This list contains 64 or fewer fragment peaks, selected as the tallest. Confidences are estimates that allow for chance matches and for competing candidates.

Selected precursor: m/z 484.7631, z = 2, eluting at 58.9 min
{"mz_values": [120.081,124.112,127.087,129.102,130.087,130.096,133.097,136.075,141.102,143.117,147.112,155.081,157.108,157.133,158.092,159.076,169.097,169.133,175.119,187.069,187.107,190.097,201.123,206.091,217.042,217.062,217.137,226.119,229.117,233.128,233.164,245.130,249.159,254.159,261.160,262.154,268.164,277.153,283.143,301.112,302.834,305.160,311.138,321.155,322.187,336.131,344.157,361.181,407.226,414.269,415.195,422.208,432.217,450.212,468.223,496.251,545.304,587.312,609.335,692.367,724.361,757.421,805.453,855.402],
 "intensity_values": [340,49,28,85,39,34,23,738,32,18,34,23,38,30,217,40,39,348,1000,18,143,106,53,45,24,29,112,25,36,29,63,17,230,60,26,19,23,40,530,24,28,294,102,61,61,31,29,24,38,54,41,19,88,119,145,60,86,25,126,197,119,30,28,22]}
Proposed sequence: YIFIAGER - 0.99
Chemical formula: C46H69N11O12 | Calculated monoisotopic mass: 967.5127 Da | Error: -1.1 ppm | Neutral mass: 967.512 Da
Assignments: 120.08 is immonium F | 136.08 is immonium Y | 157.11 is y1-H2O | 158.09 is y1-NH3 | 159.08 is internal GE-CO | 175.12 is y1 | 187.07 is internal GE | 233.16 is internal IF-CO | 249.16 is a2 | 261.16 is internal IF | 277.15 is b2 | 344.16 is y3-NH3 | 361.18 is y3 | 415.20 is y4-NH3 | 432.22 is y4 | 545.30 is y5 | 692.37 is y6 | 805.45 is y7
Likely interfering peptide: LMDLGTYR, charge 2, m/z 484.75; its peaks: 245.13 is b2 | 496.25 is y4 | 609.34 is y5 | 724.36 is y6 | 855.40 is y7

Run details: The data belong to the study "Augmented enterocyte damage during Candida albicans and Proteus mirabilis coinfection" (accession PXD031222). Species listed for the study: Candida albicans and Proteus mirabilis HI4320. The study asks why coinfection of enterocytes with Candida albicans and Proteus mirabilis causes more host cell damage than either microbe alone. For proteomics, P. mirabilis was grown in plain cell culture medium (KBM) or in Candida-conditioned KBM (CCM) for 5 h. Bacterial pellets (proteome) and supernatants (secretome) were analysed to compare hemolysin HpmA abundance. Digestion was done with trypsin. MS used: Q Exactive HF.